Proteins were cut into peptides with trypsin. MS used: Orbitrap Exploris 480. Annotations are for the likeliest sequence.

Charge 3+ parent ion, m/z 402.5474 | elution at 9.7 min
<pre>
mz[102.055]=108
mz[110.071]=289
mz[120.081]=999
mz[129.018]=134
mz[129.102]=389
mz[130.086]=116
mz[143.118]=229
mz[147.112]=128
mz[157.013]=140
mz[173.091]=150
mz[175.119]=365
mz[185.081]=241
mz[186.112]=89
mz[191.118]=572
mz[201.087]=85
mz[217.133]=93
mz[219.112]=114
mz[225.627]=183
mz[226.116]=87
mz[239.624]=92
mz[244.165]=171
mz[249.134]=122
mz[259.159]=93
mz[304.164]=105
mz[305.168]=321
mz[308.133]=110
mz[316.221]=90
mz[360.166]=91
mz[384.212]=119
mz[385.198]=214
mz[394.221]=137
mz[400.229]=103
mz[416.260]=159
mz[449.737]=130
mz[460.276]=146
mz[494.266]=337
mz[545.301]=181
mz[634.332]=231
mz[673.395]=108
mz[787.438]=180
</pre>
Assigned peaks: 175.12 -> y1 +R, 416.26 -> y3 +IQ, 545.30 -> y4 +E, 673.40 -> y5 +K, 787.44 -> y6 +N, 394.22 -> y6²⁺, 494.27 -> y8²⁺ +AE, 219.11 -> b2 +AF, 449.74 -> y7-H2O²⁺, 191.12 -> a2, 173.09 -> internal AE-CO, 201.09 -> internal AE, 102.06 -> Imm-E, 120.08 -> Imm-F
Candidates:
1. AFAENKEIQR (secure)
Mods: none
Chemical formula: C52H84N16O17
Monoisotopic mass: 1204.6200 Da
Precursor mass error: +0.3 ppm
Residues the ladder does not order: A1-F2, A3-E4, I8-Q9